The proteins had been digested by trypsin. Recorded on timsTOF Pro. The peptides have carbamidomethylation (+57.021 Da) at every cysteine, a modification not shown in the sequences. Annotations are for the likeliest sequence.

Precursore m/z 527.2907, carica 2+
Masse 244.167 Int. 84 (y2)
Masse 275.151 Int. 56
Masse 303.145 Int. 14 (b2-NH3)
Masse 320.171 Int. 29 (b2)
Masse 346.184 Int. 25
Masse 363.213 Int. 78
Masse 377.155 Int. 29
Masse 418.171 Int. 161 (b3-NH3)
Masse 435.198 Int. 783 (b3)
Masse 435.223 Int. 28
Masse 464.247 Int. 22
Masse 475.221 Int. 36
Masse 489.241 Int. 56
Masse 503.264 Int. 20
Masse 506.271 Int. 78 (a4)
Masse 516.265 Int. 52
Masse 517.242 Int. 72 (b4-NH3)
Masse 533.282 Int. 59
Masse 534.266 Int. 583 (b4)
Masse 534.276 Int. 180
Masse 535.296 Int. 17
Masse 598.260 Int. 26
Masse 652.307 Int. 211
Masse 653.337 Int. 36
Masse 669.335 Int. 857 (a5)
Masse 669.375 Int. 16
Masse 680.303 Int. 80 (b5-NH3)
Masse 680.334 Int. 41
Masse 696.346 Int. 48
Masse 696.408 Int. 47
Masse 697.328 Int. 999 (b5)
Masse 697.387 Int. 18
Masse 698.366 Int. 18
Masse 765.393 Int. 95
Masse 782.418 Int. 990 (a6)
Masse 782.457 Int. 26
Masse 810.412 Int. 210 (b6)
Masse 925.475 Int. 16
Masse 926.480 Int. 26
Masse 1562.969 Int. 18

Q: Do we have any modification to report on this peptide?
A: No reportable modification.

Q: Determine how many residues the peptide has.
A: 8 amino acid residues.

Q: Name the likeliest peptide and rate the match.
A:
#1 RYDVYIPK	probable

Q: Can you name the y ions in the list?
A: y2.